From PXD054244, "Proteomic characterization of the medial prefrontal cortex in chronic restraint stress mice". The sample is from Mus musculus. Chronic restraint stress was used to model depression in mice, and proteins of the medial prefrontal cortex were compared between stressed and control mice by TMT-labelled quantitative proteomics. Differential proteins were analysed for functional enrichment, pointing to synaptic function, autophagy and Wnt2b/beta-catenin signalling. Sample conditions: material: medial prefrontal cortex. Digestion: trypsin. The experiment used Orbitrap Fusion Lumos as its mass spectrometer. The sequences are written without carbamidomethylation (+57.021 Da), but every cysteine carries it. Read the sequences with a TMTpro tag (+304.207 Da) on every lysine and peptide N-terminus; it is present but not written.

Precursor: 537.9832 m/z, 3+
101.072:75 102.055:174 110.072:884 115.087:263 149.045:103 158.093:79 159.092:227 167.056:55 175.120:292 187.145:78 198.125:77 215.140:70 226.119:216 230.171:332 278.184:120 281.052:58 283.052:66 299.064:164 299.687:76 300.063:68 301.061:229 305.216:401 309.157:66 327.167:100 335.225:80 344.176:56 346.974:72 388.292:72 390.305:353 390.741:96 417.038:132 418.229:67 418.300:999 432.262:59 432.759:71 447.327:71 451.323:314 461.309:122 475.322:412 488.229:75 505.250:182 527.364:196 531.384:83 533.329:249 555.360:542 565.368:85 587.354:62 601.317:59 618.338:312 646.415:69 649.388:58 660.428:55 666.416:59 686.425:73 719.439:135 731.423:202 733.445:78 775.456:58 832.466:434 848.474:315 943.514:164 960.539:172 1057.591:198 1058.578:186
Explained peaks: 101.072: immonium Q; 110.072: immonium H; 158.093: y1-NH3; 159.092: immonium W; 175.120: y1; 187.145: internal-TI-CO; 198.125: internal-PQ-CO; 215.140: internal-TI; 226.119: internal-PQ; 278.184: b2++; 305.216: intact tag; 309.157: internal-PQT-H2O; 327.167: internal-PQT; 344.176: y2-NH3; 390.305: a1; 390.741: b4++; 418.300: b1; 432.262: b5-H2O++; 488.229: y4-NH3; 505.250: y4; 527.364: a2; 555.360: b2; 601.317: y5-NH3; 618.338: y5; 731.423: y6; 832.466: y7; 960.539: y8; 1057.591: y9
Proposed sequence: IHPQTIISGWR
ID confidence: secure, 99%
Not ruled out: none found
Elemental formula: C68[13C]7H119N19[15N]2O18
Intensity explained: 58%
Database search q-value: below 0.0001
Protein: T-complex protein 1 subunit beta (Cct2, P80314)
Protein's organism: Mus musculus
Precursor neutral mass: 1610.928 Da
Order not fixed by the main ion series: S8-W10